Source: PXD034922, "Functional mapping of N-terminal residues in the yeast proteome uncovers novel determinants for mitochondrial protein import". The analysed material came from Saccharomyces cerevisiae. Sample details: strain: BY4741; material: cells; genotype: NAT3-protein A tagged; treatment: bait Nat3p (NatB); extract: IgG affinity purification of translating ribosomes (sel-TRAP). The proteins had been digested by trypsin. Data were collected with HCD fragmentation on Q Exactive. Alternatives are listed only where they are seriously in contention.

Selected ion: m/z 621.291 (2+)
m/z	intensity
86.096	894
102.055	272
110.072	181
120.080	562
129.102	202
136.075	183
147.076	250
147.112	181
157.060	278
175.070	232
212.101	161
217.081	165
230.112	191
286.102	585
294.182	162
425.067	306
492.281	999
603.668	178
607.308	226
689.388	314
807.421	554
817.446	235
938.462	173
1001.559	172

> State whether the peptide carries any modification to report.
None.

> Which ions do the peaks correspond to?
{"y1": 147.112, "y2": 294.182, "y4": 492.281, "y5": 607.308, "y7": 807.421, "y8": 938.462, "b2": 175.070, "y1-H2O": 129.102, "b2-H2O": 157.060, "b3-H2O": 286.102, "a2": 147.076, "internal-SE": 217.081, "Imm-E": 102.055, "Imm-F": 120.080}

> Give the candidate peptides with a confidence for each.
SSEMTVDPTFK, high

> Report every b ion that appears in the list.
b2.

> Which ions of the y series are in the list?
y1, y2, y4, y5, y7 and y8.